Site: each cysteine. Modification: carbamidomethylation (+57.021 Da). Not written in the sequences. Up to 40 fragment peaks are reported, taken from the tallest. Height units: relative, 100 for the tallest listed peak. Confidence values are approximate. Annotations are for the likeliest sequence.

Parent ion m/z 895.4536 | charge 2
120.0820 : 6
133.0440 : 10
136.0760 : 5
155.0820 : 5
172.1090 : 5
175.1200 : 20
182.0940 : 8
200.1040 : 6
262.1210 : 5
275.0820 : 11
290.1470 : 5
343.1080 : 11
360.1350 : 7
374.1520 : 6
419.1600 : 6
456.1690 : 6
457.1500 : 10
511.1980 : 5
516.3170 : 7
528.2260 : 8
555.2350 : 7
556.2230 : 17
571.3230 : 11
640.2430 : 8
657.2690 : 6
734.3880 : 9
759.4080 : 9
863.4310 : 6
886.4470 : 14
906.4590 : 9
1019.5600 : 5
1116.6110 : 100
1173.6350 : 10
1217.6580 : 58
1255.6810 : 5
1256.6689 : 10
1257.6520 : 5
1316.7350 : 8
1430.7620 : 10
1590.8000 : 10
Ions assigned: 1116.6110 is y9, 1217.6580 is y10, 175.1200 is y1, 556.2230 is b5-NH3, 886.4470 is prec-H2O 2+, 275.0820 is int. CN, 343.1080 is b3-NH3, 1430.7620 is y12, 133.0440 is immonium C(cam), 1590.8000 is y13, 457.1500 is b4-NH3, 759.4080 is y6, 1316.7350 is y11, 182.0940 is b2-H2O, 555.2350 is b5-H2O, 516.3170 is y4, 360.1350 is b3, 657.2690 is b6-NH3, 374.1520 is int. CNV, 200.1040 is b2, 120.0820 is immonium F, 456.1690 is b4-H2O, 172.1090 is a2, 1019.5600 is y8, 262.1210 is int. FN, 290.1470 is y2
Candidate peptides: {"QACNVTPLFNELIDR": "confident, 99%"}
PTMs: only the fixed ones | Calculated mass: 1788.8829 Da | Intensity explained: 78% | Bond coverage: 10 of 14 | Measured neutral mass: 1788.893 Da | Residues the ladder does not order: Q1-A2, L8-F9, N10-E11

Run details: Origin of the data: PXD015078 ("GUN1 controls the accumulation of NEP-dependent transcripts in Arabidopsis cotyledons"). Sample source (organism): Arabidopsis thaliana. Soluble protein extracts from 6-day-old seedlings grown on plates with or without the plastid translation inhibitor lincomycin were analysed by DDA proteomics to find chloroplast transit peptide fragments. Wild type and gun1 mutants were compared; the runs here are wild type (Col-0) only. The protein sample was treated with trypsin for digestion. The instrument used was Q Exactive.